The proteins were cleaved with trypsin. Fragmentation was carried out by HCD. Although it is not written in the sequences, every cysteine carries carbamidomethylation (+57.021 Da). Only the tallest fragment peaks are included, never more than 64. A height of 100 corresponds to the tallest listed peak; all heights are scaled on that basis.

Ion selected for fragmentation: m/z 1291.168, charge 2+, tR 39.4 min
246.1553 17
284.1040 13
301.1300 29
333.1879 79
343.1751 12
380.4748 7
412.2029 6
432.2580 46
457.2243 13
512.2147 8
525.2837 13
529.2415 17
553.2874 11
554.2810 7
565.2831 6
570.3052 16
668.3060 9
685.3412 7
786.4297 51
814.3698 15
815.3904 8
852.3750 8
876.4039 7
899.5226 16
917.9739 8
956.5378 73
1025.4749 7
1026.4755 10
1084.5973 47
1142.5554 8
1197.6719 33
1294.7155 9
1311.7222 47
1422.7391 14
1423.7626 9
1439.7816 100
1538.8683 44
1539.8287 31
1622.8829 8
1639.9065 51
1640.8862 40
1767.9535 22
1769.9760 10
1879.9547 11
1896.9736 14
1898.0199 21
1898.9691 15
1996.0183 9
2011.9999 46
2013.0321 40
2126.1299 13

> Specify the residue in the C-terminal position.
The residue is arginine (R).

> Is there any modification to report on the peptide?
Yes, the peptide bears biotinylation on K17.

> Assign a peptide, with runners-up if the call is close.
GVWNLDEQTVQNLQGLK(+226.08)VSAR [90%]

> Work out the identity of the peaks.
1439.78 → y11+
333.19 → y3+
956.54 → y7+
1639.91 → y13+
786.43 → y5+
1084.60 → y8+
1311.72 → y10+
2012.00 → y16+
432.26 → y4+
1538.87 → y12+
1197.67 → y9+
301.13 → int(WN)
1767.95 → y14+
246.16 → y2+
529.24 → int(WNLD)
899.52 → y6+
570.31 → b5+
814.37 → b7+
1422.74 → y11-NH3+
1896.97 → y15+
525.28 → int(GLK(+226.08))
457.22 → b4+
343.18 → b3+
553.29 → b5-NH3+
1879.95 → y15-NH3+
668.31 → b6-NH3+
1294.72 → y10-NH3+
1142.56 → b10+
1622.88 → y13-NH3+
685.34 → b6+
1025.47 → b9-H2O+

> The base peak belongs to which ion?
At m/z 1439.7816: y11+, corresponding to the last 11 residues (QNLQGLKVSAR), charge 1+.

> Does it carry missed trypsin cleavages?
Missed sites: 0.